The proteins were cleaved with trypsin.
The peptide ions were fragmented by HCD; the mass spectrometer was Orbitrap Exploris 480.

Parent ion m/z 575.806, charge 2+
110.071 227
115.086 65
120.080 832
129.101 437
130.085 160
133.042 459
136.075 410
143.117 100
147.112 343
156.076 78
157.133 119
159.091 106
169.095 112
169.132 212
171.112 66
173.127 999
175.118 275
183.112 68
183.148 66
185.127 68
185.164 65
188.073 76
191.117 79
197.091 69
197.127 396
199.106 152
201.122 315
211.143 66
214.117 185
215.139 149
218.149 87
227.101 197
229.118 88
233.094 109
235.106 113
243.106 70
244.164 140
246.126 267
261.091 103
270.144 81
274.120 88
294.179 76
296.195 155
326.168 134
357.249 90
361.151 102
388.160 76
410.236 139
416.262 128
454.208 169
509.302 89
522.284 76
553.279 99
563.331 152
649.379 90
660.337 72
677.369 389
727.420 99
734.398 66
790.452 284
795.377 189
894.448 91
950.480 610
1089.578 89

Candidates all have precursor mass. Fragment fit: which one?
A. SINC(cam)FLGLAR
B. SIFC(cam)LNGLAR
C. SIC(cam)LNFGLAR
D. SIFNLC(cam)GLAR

Answer: C
Matched b and y ions: 4 for A, 4 for B, 8 for C and 4 for D.

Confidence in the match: very high
Annotation:
ion	m/z
imm(F)	120.080
imm(C(cam))	133.042
a2	173.127
y1	175.118
b2-H2O	183.112
b2	201.122
b3	361.151
int(C(cam)LN)	388.160
y4	416.262
y5	563.331
y6-NH3	660.337
y6	677.369
y7	790.452
y8	950.480
Likely interfering peptide: VNPVVPEVVNQVC(cam)FK (3+, m/z 576.64): y1 147.112, b2 214.117, y2 294.179, b4 410.236, y3 454.208, b5 509.302, y4 553.279, y6 795.377, y7 894.448